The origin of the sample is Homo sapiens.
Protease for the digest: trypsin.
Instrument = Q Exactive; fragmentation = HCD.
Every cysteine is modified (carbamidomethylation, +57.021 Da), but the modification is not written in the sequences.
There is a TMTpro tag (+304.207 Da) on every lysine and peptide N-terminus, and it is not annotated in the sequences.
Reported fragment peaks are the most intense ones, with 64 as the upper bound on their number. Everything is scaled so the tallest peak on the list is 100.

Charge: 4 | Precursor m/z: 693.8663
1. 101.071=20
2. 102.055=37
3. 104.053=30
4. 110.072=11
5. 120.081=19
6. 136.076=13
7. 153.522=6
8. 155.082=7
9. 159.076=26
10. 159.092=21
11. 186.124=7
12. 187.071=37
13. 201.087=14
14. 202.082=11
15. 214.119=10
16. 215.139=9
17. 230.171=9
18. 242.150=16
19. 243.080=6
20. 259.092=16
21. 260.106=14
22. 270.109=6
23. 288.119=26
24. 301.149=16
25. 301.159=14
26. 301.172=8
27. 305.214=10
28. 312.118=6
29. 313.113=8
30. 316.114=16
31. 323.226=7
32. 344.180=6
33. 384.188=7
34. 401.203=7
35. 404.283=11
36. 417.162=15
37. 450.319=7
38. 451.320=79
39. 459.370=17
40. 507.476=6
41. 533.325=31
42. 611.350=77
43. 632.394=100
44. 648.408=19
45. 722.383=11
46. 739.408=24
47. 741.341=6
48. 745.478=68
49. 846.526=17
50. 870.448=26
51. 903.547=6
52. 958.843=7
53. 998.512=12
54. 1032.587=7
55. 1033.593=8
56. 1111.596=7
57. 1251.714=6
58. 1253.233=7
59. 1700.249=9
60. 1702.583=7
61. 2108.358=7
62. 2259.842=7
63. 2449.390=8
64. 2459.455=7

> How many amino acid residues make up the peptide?
The peptide has 19 residues.

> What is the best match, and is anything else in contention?
* VEVITGEEAESNVLQMQCK 99%

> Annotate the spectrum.
451.320: y1; 611.350: y2; 739.408: y3; 870.448: y4; 998.512: y5; 1111.596: y6; 404.283: b1; 533.325: b2; 632.394: b3; 745.478: b4; 846.526: b5; 903.547: b6; 1032.587: b7; 722.383: y3-NH3; 159.076: int TG; 186.124: int NV-CO; 187.071: int GE; 201.087: int EA; 202.082: int SN; 214.119: int NV; 215.139: int IT; 242.150: int LQ; 259.092: int EE; 260.106: int QM; 270.109: int TGE-H2O; 288.119: int TGE; 301.149: int SNV; 316.114: int GEE; 401.203: int ITGE; 417.162: int TGEE; 101.071: Imm-Q; 102.055: Imm-E; 104.053: Imm-M; 305.214: whole tag; 1033.593: b7 13C